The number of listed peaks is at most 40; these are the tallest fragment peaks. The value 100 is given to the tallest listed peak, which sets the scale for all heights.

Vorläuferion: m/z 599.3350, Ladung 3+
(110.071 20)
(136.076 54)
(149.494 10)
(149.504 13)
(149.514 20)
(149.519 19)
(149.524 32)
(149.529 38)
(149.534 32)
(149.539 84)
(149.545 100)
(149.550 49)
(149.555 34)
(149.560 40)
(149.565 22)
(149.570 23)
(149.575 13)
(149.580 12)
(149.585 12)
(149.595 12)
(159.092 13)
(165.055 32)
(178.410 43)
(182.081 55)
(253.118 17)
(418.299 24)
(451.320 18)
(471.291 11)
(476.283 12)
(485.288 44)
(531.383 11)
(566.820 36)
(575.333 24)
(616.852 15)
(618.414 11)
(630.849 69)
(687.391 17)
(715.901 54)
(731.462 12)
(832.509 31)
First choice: [TMTpro]-LLAETHYQLGLAY - firm
Elemental formula: C78[13C]7H131N17[15N]2O23; Precursor mass error: -0.5 ppm; Bonds covered: 11 of 12; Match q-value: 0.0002; Taxon: Homo sapiens; Peptide ends: one end was not made by the enzyme; Order not shown by the fragments: A3-E4
Matched peaks: 630.849: b8++, 182.081: y1, 715.901: b10++, 136.076: imm. Y, 485.288: b6++, 566.820: b7++, 832.509: b5, 418.299: b1, 110.071: imm. H, 253.118: y2, 687.391: b9++, 731.462: b4, 476.283: b6-H2O++, 531.383: b2

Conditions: Organism(s): Homo sapiens. Protein digestion was performed with trypsin. The instrument in this experiment was Orbitrap Fusion Lumos; ions were fragmented by HCD.